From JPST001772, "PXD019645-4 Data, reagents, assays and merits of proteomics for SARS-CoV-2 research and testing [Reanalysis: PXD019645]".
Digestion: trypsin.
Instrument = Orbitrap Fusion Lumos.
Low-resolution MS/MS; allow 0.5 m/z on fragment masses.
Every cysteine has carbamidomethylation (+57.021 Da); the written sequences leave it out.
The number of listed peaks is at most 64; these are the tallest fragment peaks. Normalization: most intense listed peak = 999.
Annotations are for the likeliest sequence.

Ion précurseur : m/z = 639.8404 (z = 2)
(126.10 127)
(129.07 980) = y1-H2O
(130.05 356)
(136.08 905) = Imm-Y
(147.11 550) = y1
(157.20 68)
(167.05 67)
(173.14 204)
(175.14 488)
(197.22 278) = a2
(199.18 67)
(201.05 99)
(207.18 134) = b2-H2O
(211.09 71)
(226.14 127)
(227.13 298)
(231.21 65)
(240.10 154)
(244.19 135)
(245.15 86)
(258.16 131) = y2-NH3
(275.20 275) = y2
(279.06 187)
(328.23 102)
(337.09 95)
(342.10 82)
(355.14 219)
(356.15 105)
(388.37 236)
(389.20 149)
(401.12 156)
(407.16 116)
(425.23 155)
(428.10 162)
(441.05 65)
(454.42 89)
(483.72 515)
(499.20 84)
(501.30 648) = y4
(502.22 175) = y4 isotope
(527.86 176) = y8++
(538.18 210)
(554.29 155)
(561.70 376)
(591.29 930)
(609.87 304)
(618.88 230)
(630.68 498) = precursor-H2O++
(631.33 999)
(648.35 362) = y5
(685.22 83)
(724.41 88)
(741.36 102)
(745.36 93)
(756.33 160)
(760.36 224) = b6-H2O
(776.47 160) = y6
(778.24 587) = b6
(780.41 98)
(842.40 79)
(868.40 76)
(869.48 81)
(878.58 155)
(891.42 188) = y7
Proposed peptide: [Gln->pyro-Glu]-QIYDKFPEKK - 99%
Calculated monoisotopic mass: 1277.6656 Da
Error: +0.5 ppm
Intensity explained: 41%
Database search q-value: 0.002
Residues the ladder does not order: Q1-I2, P7-E8